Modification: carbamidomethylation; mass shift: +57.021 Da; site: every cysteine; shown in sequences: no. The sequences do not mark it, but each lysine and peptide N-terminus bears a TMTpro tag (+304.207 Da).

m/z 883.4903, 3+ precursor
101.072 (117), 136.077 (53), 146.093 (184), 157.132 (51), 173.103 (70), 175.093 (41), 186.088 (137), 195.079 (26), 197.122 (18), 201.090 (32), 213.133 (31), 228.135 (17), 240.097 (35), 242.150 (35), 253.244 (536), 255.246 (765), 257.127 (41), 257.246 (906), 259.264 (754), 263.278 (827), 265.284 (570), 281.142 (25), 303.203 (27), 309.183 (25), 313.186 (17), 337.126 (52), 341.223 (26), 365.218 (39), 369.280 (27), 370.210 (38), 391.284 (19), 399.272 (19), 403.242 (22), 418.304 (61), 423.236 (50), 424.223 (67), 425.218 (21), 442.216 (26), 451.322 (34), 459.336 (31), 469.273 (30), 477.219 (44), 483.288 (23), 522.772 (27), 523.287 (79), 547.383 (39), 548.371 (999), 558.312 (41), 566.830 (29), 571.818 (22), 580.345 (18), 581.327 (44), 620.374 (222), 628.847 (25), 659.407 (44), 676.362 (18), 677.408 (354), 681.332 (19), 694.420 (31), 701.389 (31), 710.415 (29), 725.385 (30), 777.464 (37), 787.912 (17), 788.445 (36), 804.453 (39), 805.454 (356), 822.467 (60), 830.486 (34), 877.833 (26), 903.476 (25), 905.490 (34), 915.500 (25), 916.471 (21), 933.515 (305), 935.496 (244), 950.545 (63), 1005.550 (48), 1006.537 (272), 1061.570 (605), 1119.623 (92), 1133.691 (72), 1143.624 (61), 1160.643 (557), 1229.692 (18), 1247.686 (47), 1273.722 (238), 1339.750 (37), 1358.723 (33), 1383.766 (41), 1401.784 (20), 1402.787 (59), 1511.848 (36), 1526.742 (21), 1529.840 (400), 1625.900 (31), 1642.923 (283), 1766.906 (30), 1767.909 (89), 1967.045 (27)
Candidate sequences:
1. LMAGQQQVLQQLAEEEPK: 0.99
Molecular formula: C103[13C]14H196N26[15N]4O36S; Monoisotopic mass: 2647.4500 Da; Bonds covered: 13 of 17; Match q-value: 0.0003; Residues whose order the peaks leave open: M2-A3, G4-Q5
Identified fragments:
y1	451.322
y2	548.371
y5	935.496
y6	1006.537
y7	1119.623
y8	1247.686
b1	418.304
b3	620.374
b5	805.454
b6	933.515
b7	1061.570
b8	1160.643
b9	1273.722
b10	1401.784
b11	1529.840
b12	1642.923
y3-H2O	659.407
y4-H2O	788.445
y9-NH3	1358.723
b6-H2O	915.500
b8-NH3	1143.624
b10-H2O	1383.766
b11-H2O	1511.848
b12-NH3	1625.900
a5	777.464
int GQ	186.088
int QV	228.135
int LQ	242.150
int QLA	313.186
int LQQ	370.210
int QQVL	469.273
imm. Q	101.072

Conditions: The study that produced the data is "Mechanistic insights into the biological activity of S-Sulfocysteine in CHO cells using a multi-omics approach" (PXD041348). This one is from Cricetulus griseus. The sample: run type: fraction series; strain: CHO-K1 GS; material: cells; extract: tryptic peptides, high pH reversed-phase fraction; fraction: fraction 3. The sample was digested using trypsin. MS instrument: timsTOF Pro.